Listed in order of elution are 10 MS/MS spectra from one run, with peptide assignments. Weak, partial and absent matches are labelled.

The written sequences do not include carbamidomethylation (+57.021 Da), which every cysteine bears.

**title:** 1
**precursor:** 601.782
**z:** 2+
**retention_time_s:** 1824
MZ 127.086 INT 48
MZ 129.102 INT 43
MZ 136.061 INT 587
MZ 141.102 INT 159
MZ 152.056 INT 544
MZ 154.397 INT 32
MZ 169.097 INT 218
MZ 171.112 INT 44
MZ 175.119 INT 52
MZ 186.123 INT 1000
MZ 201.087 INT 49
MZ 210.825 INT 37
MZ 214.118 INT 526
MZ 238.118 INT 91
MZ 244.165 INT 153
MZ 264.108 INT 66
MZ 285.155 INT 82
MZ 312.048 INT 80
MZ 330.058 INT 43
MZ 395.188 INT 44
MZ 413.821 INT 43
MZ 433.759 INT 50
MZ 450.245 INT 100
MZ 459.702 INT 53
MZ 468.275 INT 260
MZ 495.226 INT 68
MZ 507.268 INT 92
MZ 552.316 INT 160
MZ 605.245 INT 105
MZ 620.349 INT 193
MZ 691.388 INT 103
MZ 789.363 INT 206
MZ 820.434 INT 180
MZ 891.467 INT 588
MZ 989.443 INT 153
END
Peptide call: NVAEALGHS[Phospho]PK
Conf.: 99%
Peak annotations: y(2) at 244.165; y(5) at 605.245; y(7) at 789.363; y(7)^2+ at 395.188; y(8)^2+ at 459.702; y(9) at 989.443; y(9)^2+ at 495.226; b(2) at 214.118; b(3) at 285.155; y(1)-H2O at 129.102; y(4)-H3PO4 at 450.245; y(5)-H3PO4 at 507.268; y(6)-H3PO4 at 620.349; y(7)-H3PO4 at 691.388; y(8)-H3PO4 at 820.434; y(9)-H3PO4 at 891.467; a(2) at 186.123; int. VA at 171.112; int. AE at 201.087

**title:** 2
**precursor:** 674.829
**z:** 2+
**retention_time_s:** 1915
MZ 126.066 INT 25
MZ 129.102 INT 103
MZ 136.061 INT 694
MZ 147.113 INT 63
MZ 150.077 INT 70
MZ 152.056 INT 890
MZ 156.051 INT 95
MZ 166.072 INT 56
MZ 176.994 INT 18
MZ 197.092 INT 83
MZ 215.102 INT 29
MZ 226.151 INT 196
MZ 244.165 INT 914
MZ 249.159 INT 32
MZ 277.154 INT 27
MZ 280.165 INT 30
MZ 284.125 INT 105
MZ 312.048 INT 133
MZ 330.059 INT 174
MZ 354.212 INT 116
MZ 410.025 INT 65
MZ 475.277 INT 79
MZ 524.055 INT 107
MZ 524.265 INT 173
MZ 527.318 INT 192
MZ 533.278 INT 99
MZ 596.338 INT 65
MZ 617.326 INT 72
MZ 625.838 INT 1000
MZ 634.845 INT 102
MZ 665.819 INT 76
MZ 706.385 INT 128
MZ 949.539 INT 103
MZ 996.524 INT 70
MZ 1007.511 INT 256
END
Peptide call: [Acetyl]-ATSPQKS[Phospho]PSVPK
Conf.: 99%
Peak annotations: y(1) at 147.113; y(2) at 244.165; y(5) at 527.318; y(9)^2+ at 524.265; b(2) at 215.102; y(1)-H2O at 129.102; y(6)-H3PO4 at 596.338; y(9)-H3PO4 at 949.539; y(9)-H3PO4^2+ at 475.277; b(2)-H2O at 197.092; b(3)-H2O at 284.125; b(10)-H3PO4 at 1007.511; precursor-H3PO4^2+ at 625.838; precursor-H2O^2+ at 665.819; int. PQK at 354.212

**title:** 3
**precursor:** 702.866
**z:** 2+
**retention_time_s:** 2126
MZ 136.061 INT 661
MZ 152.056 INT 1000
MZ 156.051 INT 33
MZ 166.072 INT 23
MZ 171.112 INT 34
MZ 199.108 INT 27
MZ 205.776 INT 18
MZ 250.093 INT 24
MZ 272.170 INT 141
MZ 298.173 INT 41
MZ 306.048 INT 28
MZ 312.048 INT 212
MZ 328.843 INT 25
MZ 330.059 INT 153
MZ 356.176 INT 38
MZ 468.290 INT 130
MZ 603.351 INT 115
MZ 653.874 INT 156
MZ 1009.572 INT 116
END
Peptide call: TPVSGSLKS[Phospho]PVPR
Conf.: 75%
Also possible: TPVSGS[Phospho]LKSPVPR, probability 10%; TPVS[Phospho]GSLKSPVPR, probability 5%
The site of the modification is ambiguous.
Peak annotations (first sequence): y(2) at 272.170; y(4) at 468.290; b(2) at 199.108; b(3) at 298.173; y(10)-H3PO4 at 1009.572; y(12)-H3PO4^2+ at 603.351; a(2) at 171.112; precursor-H3PO4^2+ at 653.874

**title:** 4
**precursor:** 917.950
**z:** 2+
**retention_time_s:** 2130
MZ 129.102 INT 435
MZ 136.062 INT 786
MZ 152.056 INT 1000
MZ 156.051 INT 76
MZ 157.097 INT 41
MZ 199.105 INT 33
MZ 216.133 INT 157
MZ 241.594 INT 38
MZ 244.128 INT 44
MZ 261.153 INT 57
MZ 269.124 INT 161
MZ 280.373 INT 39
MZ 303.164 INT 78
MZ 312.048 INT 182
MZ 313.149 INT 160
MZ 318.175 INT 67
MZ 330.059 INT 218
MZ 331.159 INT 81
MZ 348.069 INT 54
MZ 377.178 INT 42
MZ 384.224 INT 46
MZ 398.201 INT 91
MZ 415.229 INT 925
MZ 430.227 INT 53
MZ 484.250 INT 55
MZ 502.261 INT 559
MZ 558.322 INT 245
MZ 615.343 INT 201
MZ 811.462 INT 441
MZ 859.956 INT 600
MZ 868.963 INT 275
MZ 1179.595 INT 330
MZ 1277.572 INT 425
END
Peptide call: VGVSSKPDSS[Phospho]PVLSPGNK
Conf.: 80%
Also possible: VGVSSKPDS[Phospho]SPVLSPGNK, probability 20%
The site of the modification is ambiguous.
Peak annotations (first sequence): y(2) at 261.153; y(3) at 318.175; y(4) at 415.229; y(5) at 502.261; y(6) at 615.343; y(8) at 811.462; y(12) at 1277.572; b(2) at 157.097; b(5) at 430.227; b(6) at 558.322; y(2)-NH3 at 244.128; y(4)-NH3 at 398.201; y(5)-H2O at 484.250; y(12)-H3PO4 at 1179.595; a(2) at 129.102; precursor-H3PO4^2+ at 868.963; int. SK at 216.133; int. PGN at 269.124; int. SSK at 303.164; int. GVSS at 331.159

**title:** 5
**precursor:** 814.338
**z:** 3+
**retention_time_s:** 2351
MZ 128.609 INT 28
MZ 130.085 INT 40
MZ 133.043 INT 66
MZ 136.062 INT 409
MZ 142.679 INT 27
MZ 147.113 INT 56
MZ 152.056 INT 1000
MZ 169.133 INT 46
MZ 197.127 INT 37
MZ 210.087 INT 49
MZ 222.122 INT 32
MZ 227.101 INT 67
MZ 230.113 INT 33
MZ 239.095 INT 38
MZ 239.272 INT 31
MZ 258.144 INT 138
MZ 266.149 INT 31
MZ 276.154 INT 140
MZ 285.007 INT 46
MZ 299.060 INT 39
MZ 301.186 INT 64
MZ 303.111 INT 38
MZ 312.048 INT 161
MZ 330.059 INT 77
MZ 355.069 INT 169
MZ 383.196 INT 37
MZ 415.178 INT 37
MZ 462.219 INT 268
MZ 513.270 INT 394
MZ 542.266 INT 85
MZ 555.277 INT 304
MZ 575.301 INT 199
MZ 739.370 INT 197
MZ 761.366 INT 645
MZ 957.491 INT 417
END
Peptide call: EM[Oxidation]EHNTVCAAGTS[Phospho]PVGEIGEEK
Conf.: 70%
Also possible: EM[Oxidation]EHNT[Phospho]VCAAGTSPVGEIGEEK, probability 10%; EM[Oxidation]EHNTVCAAGT[Phospho]SPVGEIGEEK, probability 5%
The site of the modification is ambiguous.
Peak annotations (first sequence): y(1) at 147.113; y(2) at 276.154; y(4) at 462.219; y(5) at 575.301; y(7) at 761.366; y(9) at 957.491; y(1)-NH3 at 130.085; y(2)-H2O at 258.144; int. AGT at 230.113; int. CAA at 303.111; imm(C(cam)) at 133.043

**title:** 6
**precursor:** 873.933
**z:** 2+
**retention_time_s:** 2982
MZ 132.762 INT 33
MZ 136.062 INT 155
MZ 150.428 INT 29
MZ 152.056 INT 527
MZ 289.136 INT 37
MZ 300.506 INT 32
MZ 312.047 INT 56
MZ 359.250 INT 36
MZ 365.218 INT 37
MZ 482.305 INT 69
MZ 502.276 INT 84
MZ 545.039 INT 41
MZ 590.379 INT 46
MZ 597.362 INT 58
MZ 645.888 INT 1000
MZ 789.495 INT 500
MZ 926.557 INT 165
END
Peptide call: S[Phospho]SSDPPAVHPPLPPLR
Conf.: 45%
Also possible: SSS[Phospho]DPPAVHPPLPPLR, probability 30%; SS[Phospho]SDPPAVHPPLPPLR, probability 15%
The site of the modification is ambiguous.
Peak annotations (first sequence): y(4) at 482.305; y(7) at 789.495; y(8) at 926.557; y(11)^2+ at 597.362; y(12)^2+ at 645.888; int. PPAV at 365.218; int. PPAVH at 502.276

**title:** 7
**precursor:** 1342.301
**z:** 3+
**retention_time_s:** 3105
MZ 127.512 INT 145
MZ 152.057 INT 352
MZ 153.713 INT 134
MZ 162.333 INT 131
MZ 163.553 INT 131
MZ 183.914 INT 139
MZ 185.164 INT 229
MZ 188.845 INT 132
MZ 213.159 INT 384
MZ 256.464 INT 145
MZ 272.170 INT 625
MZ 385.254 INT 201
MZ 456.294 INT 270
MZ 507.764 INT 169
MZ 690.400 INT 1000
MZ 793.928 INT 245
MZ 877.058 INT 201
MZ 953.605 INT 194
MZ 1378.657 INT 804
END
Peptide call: IVVGSSVAPGNTAPSPSSPTS[Phospho]PTSDATTSLEMNNPHAIPR
Conf.: 15%
Also possible: IVVGSSVAPGNTAPSPSS[Phospho]PTSPTSDATTSLEMNNPHAIPR, probability 10%; IVVGSSVAPGNTAPS[Phospho]PSSPTSPTSDATTSLEMNNPHAIPR, probability 10%
The site of the modification is ambiguous.
Peak annotations (first sequence): y(2) at 272.170; y(3) at 385.254; y(4) at 456.294; y(6) at 690.400; b(2) at 213.159; a(2) at 185.164

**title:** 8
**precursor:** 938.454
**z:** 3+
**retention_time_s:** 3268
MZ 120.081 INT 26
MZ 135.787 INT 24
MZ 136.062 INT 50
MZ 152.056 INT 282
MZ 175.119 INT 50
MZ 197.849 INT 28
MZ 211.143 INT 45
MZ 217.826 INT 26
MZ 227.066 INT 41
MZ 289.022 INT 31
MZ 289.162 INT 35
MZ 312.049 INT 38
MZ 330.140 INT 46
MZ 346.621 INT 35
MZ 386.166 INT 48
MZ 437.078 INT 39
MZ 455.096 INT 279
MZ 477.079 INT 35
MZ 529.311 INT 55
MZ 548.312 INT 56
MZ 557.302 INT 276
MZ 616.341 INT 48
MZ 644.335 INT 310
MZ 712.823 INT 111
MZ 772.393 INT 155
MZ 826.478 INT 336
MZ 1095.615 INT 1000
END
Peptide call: NSQPHS[Phospho]PTSSLTSGGSLPLLQSPPSTR
Conf.: 30%
Also possible: NSQPHSPTSSLTS[Phospho]GGSLPLLQSPPSTR, probability 5%; NSQPHSPTSS[Phospho]LTSGGSLPLLQSPPSTR, probability 5%; NSQPHSPTSSLTSGGS[Phospho]LPLLQSPPSTR, probability 5%
The site of the modification is ambiguous.
Peak annotations (first sequence): y(1) at 175.119; y(5) at 557.302; y(6) at 644.335; y(7) at 772.393; y(10) at 1095.615; y(10)^2+ at 548.312; b(3) at 330.140; int. LP at 211.143

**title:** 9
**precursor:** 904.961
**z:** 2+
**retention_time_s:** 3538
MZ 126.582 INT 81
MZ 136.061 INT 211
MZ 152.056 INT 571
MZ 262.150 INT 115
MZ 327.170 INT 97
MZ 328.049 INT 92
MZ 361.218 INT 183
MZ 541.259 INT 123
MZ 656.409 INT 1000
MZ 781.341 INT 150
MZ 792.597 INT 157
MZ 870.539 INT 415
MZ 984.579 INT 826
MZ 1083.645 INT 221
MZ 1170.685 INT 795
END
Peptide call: TLS[Phospho]ADASVNTLPVVVSR
Conf.: 50%
Also possible: T[Phospho]LSADASVNTLPVVVSR, probability 40%
The site of the modification is ambiguous.
Peak annotations (first sequence): y(2) at 262.150; y(3) at 361.218; y(6) at 656.409; y(8) at 870.539; y(9) at 984.579; y(10) at 1083.645; y(11) at 1170.685; b(6)-H3PO4 at 541.259

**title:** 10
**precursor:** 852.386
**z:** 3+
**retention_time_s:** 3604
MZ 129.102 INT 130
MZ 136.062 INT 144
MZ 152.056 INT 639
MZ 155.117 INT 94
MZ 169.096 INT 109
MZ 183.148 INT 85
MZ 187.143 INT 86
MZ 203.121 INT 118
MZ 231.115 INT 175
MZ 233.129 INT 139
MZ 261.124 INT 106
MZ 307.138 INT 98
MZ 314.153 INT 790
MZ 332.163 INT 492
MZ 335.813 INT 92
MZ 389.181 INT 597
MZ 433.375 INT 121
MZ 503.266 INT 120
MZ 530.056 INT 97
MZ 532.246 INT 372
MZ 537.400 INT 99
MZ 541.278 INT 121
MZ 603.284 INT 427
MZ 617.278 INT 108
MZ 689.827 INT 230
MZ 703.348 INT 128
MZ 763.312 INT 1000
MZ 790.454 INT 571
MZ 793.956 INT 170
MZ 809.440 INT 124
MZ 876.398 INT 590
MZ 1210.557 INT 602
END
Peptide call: VMTIPYQPMPASS[Phospho]PVICAGGQDR
Conf.: 55%
Also possible: VMTIPYQPMPAS[Phospho]SPVICAGGQDR, probability 25%; VMTIPY[Phospho]QPMPASSPVICAGGQDR, probability 5%
The site of the modification is ambiguous.
Peak annotations (first sequence): y(5) at 532.246; y(6) at 603.284; y(7) at 763.312; y(8) at 876.398; b(2) at 231.115; b(3) at 332.163; b(3)-H2O at 314.153; a(2) at 203.121; int. PA at 169.096; int. PY-CO at 233.129; int. PY at 261.124; int. PYQ at 389.181; int. PVICA at 541.278; int. PYQPM at 617.278

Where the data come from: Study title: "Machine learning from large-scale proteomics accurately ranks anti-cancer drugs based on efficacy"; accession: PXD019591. The sample originates from Homo sapiens. Sample conditions: material: cancer cell line. Proteolysis: trypsin. Data were collected on Q Exactive Plus.